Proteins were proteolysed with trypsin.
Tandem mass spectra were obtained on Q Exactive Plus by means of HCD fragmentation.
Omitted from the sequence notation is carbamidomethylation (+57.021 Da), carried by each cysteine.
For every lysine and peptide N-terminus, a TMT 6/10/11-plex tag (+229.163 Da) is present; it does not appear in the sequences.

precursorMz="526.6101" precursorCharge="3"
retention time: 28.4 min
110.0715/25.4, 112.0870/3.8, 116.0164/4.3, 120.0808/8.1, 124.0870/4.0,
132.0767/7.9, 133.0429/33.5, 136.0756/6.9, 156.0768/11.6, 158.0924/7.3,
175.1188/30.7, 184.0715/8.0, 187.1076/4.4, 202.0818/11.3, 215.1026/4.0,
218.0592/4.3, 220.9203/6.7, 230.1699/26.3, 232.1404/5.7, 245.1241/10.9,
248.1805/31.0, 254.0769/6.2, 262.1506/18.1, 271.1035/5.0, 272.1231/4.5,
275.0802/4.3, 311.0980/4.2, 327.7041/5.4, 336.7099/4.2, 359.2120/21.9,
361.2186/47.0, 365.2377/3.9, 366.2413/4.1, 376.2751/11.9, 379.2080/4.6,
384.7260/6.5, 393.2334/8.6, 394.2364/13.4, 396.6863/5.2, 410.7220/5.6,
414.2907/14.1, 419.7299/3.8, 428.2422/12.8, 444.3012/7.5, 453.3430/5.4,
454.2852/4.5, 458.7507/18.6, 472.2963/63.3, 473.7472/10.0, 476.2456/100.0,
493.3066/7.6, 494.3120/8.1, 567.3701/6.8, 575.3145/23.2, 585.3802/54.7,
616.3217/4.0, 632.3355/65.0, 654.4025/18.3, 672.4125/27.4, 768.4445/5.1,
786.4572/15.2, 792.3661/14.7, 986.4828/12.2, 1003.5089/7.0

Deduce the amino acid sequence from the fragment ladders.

For precursor m/z 526.6101 and charge 3+: neutral mass 1576.808 Da.

The y-ion series, read from the C-terminus, with a start of 19.018 (water plus a proton):
y1 175.1188: +156.1010 = R
y2 262.1506: +87.0318 = S
y3 361.2186: +99.0680 = V
y4 476.2456: +115.0270 = D
y5 575.3145: +99.0689 = V
y6 632.3355: +57.0210 = G
y7 792.3661: +160.0306 = C(+57.02)
Subtract the last y ion from the whole peptide (MH+): 785.45 = an unread stretch

b series, reading in from the N-terminus, initial value a proton (1.007):
b1 359.2120: +358.2047 = E with the terminal +229.16
b2 472.2963: +113.0843 = L/I
b3 585.3802: +113.0839 = L/I
b4 672.4125: +87.0323 = S
b5 786.4572: +114.0447 = N
b7 1003.5089: +217.0517 = tentatively C(+57.02) + G, order unknown

Assigned peptide EILSNCGVDVSR, theoretical mass 1576.808 Da. Note that the steps do not separate L from I.

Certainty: very strong
Interpreted peaks:
- 112.0870: imm(R-NH3)
- 133.0429: imm(C(cam))
- 158.0924: y1-NH3
- 175.1188: y1
- 184.0715: internal-SN-H2O
- 187.1076: internal-VS
- 202.0818: internal-SN
- 215.1026: internal-VD
- 218.0592: internal-CG
- 230.1699: whole tag
- 245.1241: y2-NH3
- 262.1506: y2
- 272.1231: internal-GVD
- 275.0802: internal-NC
- 359.2120: b1
- 361.2186: y3
- 396.6863: y7++
- 444.3012: a2
- 454.2852: b2-H2O
- 472.2963: b2
- 476.2456: y4
- 567.3701: b3-H2O
- 575.3145: y5
- 585.3802: b3
- 632.3355: y6
- 654.4025: b4-H2O
- 672.4125: b4
- 768.4445: b5-H2O
- 786.4572: b5
- 792.3661: y7
- 986.4828: b7-NH3
- 1003.5089: b7